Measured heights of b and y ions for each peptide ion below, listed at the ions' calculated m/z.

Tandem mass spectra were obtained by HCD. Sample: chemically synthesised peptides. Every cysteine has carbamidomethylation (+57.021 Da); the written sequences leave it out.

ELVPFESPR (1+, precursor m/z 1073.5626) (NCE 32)
(175.119 : 19) y1
(243.134 : 24) b2
(272.172 : 34) y2
(359.204 : 100) y3
(488.246 : 10) y4
(732.367 : 49) y6
(831.436 : 12) y7
(944.520 : 60) y8

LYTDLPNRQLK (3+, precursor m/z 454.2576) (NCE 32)
(147.113 : 67) y1
(260.197 : 15) y2
(378.230 : 48) y6^2+
(434.772 : 51) y7^2+
(542.809 : 37) y9^2+
(624.341 : 16) y10^2+
(658.399 : 14) y5
(755.452 : 100) y6
(868.536 : 22) y7
(983.563 : 17) y8

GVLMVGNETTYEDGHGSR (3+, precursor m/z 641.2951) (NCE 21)
(157.097 : 7) b2
(270.181 : 28) b3
(319.172 : 1) y3
(401.222 : 15) b4
(500.290 : 13) b5
(557.312 : 2) b6
(561.744 : 3) y10^2+
(626.265 : 4) y11^2+
(628.280 : 2) y6
(683.287 : 8) y12^2+
(711.798 : 100) y13^2+
(757.322 : 1) y7
(761.332 : 81) y14^2+
(826.852 : 58) y15^2+
(883.394 : 28) y16^2+
(920.386 : 1) y8
(1021.433 : 2) y9
(1122.481 : 1) y10

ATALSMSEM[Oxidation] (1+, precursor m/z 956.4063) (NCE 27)
(166.053 : 33) y1
(173.092 : 5) b2
(244.129 : 26) b3
(295.096 : 17) y2
(357.213 : 41) b4
(382.128 : 37) y3
(444.245 : 41) b5
(513.168 : 86) y4
(575.286 : 12) b6
(600.200 : 100) y5
(662.318 : 14) b7
(713.284 : 40) y6
(784.322 : 22) y7
(791.360 : 10) b8

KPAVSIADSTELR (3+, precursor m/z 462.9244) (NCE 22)
(175.119 : 4) y1
(226.155 : 2) b2
(259.650 : 7) y4^2+
(288.203 : 16) y2
(297.192 : 1) b3
(298.692 : 4) b6^2+
(303.166 : 8) y5^2+
(334.211 : 14) b7^2+
(360.680 : 5) y6^2+
(391.724 : 11) b8^2+
(396.198 : 5) y7^2+
(396.261 : 13) b4
(417.246 : 35) y3
(435.240 : 5) b9^2+
(483.293 : 52) b5
(518.293 : 38) y4
(596.377 : 100) b6
(605.325 : 48) y5
(667.414 : 25) b7
(720.352 : 72) y6
(782.441 : 17) b8
(791.389 : 26) y7
(869.473 : 4) b9